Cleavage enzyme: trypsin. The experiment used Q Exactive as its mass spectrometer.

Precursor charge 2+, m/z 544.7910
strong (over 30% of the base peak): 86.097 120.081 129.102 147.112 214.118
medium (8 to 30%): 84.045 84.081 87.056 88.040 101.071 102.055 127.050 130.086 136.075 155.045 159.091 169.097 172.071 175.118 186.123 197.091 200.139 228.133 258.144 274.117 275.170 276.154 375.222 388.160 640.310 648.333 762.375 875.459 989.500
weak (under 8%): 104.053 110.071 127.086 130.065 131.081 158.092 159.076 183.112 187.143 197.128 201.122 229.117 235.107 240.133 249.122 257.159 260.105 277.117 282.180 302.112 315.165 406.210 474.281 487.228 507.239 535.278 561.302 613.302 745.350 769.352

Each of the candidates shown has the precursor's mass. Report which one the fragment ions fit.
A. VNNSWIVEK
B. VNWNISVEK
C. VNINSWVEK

Answer: C

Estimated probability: 0.99
Fragment matches:
84.045: Imm-E-H2O
84.081: Imm-K-NH3
86.097: Imm-L/I
87.056: Imm-N
102.055: Imm-E
129.102: y1-H2O
130.086: y1-NH3
147.112: y1
159.091: Imm-W
186.123: a2
197.091: b2-NH3
200.139: internal-NI-CO
201.122: internal-VE-CO
214.118: b2
228.133: internal-NI
229.117: internal-VE
258.144: y2-H2O
274.117: internal-SW
276.154: y2
315.165: internal-INS
375.222: y3
388.160: internal-NSW
487.228: internal-NSWV
561.302: y4
648.333: y5
745.350: y6-NH3
762.375: y6
875.459: y7
989.500: y8